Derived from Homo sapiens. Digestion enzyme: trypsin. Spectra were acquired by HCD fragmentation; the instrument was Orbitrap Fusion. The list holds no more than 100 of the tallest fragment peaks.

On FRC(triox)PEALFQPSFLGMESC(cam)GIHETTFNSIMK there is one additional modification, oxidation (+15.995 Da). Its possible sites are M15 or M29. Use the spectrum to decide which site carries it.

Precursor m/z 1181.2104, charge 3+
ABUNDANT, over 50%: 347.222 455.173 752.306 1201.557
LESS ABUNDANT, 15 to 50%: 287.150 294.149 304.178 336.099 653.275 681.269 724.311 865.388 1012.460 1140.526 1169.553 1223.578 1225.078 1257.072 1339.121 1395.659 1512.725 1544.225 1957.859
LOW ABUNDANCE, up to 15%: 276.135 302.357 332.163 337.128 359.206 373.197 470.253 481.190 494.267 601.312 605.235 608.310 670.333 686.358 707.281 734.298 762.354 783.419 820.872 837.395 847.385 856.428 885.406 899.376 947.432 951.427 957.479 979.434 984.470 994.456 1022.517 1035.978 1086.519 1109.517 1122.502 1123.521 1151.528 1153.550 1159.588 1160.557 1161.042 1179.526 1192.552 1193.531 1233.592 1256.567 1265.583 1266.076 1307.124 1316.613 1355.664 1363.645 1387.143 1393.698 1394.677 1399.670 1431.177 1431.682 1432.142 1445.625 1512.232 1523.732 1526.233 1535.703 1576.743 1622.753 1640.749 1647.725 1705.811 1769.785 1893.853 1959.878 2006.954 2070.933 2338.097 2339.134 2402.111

The modification resides on M29; written in full, FRC(triox)PEALFQPSFLGMESC(cam)GIHETTFNSIM(ox)K. The ions y2 at 294.149, y8 at 957.479 and y10 at 1223.578 fit M29 and not M15.

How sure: fairly confident
Labelled peaks: 294.149 = y2 | 494.267 = y4 | 608.310 = y5 | 856.428 = y7 | 957.479 = y8 | 1086.519 = y9 | 1223.578 = y10 | 1393.698 = y12 | 1640.749 = y14 | 820.872 = y14 2+ | 1769.785 = y15 | 885.406 = y15 2+ | 1957.859 = y17 | 979.434 = y17 2+ | 2070.933 = y18 | 1035.978 = y18 2+ | 1109.517 = y19 2+ | 2402.111 = y21 | 1201.557 = y21 2+ | 1265.583 = y22 2+ | 1339.121 = y23 2+ | 1395.659 = y24 2+ | 1431.177 = y25 2+ | 1544.225 = y27 2+ | 304.178 = b2 | 455.173 = b3 | 681.269 = b5 | 752.306 = b6 | 865.388 = b7 | 1012.460 = b8 | 1140.526 = b9 | 951.427 = b16 2+ | 1022.517 = y9-CH4SO | 1159.588 = y10-CH4SO | 1535.703 = y13-H2O | 1576.743 = y14-CH4SO | 1622.753 = y14-H2O | 1893.853 = y17-CH4SO | 947.432 = y17-CH4SO 2+ | 2006.954 = y18-CH4SO | 2338.097 = y21-CH4SO | 1169.553 = y21-CH4SO 2+ | 1192.552 = y21-H2O 2+ | 1256.567 = y22-H2O 2+ | 1257.072 = y22-NH3 2+ | 1307.124 = y23-CH4SO 2+ | 1387.143 = y24-NH3 2+ | 1512.232 = y27-CH4SO 2+ | 287.150 = b2-NH3 | 734.298 = b6-H2O | 847.385 = b7-H2O | 994.456 = b8-H2O | 1122.502 = b9-H2O | 653.275 = a5 | 724.311 = a6 | 837.395 = a7 | 984.470 = a8 | 276.135 = int. FQ | 332.163 = int. PSF | 686.358 = int. PEALFQ | 1266.076 = y22 2+ iso1 | 1431.682 = y25 2+ iso1 | 1512.725 = y27-CH4SO 2+ iso1